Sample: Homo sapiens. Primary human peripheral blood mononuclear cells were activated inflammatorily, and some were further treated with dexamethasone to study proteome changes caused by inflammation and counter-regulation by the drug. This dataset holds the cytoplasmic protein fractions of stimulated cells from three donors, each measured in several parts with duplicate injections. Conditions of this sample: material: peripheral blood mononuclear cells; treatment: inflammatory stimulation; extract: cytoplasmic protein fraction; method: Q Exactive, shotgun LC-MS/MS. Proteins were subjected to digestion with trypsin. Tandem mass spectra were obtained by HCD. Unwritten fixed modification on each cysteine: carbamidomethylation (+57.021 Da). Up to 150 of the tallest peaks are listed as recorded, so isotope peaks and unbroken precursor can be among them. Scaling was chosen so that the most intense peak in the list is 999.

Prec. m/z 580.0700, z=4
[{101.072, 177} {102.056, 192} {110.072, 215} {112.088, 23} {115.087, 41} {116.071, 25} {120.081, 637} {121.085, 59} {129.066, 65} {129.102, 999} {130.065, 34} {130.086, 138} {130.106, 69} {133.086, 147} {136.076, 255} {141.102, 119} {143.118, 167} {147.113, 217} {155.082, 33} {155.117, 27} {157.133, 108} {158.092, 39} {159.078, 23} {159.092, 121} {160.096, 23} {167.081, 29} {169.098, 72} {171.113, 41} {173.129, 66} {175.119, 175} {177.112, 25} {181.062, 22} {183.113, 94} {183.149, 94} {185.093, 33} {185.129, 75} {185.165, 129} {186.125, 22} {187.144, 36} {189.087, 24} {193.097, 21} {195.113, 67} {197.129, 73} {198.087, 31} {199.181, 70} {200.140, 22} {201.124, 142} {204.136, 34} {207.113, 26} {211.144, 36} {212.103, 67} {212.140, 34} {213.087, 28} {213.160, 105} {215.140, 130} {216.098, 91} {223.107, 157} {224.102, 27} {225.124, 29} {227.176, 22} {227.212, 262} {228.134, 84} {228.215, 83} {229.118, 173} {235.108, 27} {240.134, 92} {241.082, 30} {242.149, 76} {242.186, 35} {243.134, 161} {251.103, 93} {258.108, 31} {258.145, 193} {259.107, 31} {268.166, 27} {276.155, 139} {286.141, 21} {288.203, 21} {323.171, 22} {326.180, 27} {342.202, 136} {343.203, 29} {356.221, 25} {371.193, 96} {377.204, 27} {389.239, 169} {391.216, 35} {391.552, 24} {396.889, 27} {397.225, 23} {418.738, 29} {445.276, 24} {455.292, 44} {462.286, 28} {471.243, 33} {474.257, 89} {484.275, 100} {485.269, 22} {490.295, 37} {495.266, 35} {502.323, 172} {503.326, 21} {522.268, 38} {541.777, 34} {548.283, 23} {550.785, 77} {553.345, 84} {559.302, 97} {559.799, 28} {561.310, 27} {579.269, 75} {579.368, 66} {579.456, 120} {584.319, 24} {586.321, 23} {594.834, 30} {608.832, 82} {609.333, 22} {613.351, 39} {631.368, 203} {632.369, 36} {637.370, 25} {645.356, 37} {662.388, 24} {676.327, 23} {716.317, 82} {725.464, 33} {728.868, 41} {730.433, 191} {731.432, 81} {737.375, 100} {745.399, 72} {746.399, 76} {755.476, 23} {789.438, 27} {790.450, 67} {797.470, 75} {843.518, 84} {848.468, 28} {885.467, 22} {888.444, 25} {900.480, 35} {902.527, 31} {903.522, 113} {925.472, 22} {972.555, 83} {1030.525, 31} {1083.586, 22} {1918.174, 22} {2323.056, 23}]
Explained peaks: y1 at 147.113, y2 at 276.155, y3 at 389.239, y4 at 502.323, y5 at 631.368, y6 at 730.433, y7 at 843.518, y8 at 972.555, b3^2 at 159.092, b4 at 445.276, b6 at 645.356, b9^2 at 495.266, b10^2 at 559.302, b11^2 at 608.832, b13^2 at 737.375, y1-18 at 129.102, y1-17 at 130.086, y2-18 at 258.145, y5-18 at 613.351, y9-17 at 1083.586, b2-18 at 212.140, b8-17 at 885.467, b10-17^2 at 550.785, b13-17^2 at 728.868, int(ELV) at 342.202, int(QEL) at 371.193, int(ELVE) at 471.243, Q immonium at 101.072, E immonium at 102.056, y1-18 iso1 at 130.106, int(ELV) iso1 at 343.203, y4 iso1 at 503.326, b10^2 iso1 at 559.799, b11^2 iso1 at 609.333, y5 iso1 at 632.369, y6 iso1 at 731.432
Potential peptides: {"KTSKAEKESQVQELVELIEK via the M+1 peak": "strong"}
Chemical formula: C100H174N26O36; Calculated monoisotopic mass: 2315.2584 Da; Explained intensity: 37%; Backbone bonds with an ion: 14 of 19; Species: Homo sapiens; Order not shown by the fragments: K1-S3, A5-E6, K7-S9